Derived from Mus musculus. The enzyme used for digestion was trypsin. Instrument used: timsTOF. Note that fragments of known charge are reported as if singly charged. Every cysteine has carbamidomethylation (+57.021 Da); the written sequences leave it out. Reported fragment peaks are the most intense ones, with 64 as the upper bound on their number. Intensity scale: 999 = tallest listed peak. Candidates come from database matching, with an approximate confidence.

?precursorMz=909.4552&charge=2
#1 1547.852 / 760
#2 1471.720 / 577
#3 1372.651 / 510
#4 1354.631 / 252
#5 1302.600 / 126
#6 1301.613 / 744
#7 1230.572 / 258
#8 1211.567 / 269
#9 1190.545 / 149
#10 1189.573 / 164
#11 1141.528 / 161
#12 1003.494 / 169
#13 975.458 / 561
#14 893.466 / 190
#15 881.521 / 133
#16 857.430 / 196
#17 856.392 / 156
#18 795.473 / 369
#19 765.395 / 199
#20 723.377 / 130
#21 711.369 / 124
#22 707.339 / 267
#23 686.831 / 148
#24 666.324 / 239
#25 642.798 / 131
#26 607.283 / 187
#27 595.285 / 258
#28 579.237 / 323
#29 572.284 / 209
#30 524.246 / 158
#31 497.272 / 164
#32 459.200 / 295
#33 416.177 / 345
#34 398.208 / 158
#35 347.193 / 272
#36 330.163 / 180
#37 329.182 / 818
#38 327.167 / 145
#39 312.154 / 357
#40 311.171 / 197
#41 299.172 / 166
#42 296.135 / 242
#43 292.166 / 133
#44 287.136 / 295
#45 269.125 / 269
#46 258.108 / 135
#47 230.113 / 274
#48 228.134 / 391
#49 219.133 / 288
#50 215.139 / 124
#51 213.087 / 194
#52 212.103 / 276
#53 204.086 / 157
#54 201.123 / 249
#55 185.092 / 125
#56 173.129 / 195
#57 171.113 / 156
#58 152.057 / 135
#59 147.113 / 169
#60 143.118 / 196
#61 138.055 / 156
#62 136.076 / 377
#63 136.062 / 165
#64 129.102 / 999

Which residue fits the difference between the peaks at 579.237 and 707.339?
gap=128.102; residue=lysine (K); residue mass=128.095

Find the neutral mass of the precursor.
M = (m/z − 1.00728) × 2 = 1816.896 Da.

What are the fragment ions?
y2 (219.133); y3 (347.193); b3 (287.136); b4 (416.177); b5 (579.237); b6 (707.339); b9 (975.458); b12 (1230.572); b13 (1301.613); b14 (1372.651); b14^2 (686.831); b15 (1471.720); y2-18 (201.123); y3-18 (329.182); y3-17 (330.163); b3-18 (269.125); b11-18 (1141.528); b12-17^2 (607.283); b13-17^2 (642.798); b14-18 (1354.631); int AV-28 (143.118); int AV (171.113); int PS (185.092); int NP (212.103); int VQ (228.134); int QT (230.113); int QE (258.108); int YK (292.166); int AVQ (299.172); int PSAA (327.167); int PSAAAV (497.272); int PGNPSA (524.246); imm(Y) (136.076)

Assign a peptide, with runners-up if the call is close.
#1 TGQEYKPGNPSAAAVQTV, probability 98%

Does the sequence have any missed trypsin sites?
No missed cleavages.

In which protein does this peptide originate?
Bifunctional glutamate/proline--tRNA ligase (Eprs1, Q8CGC7), residues 795 to 812.

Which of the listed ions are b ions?
b3, b4, b5, b6, b9, b12, b13, b14 and b15.